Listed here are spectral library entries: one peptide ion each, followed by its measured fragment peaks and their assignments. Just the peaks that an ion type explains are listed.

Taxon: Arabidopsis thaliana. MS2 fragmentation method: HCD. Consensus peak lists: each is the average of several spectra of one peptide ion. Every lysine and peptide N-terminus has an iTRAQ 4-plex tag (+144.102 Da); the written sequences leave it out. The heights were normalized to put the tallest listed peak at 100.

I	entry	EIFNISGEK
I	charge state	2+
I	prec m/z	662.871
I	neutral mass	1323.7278
MZ;abundance;assignment
145.109;67;tag ion
200.139;4;internal-NI-CO
228.134;2;internal-NI
233.165;3;internal-IF-CO
246.157;52;a1
261.160;2;internal-IF
262.118;10;internal-FN
274.152;100;b1
291.215;77;y1
359.241;9;a2
375.203;3;internal-IFN
387.236;38;b2
402.247;10;y2-H2O
420.258;9;y2
477.279;25;y3
506.309;8;a3
534.304;13;b3
546.300;5;y4-H2O
564.311;44;y4
620.352;3;a4
648.347;23;b4
677.395;12;y5
761.435;2;b5
774.415;3;y6-NH3
791.438;8;y6
938.505;7;y7
Match probability: 0.99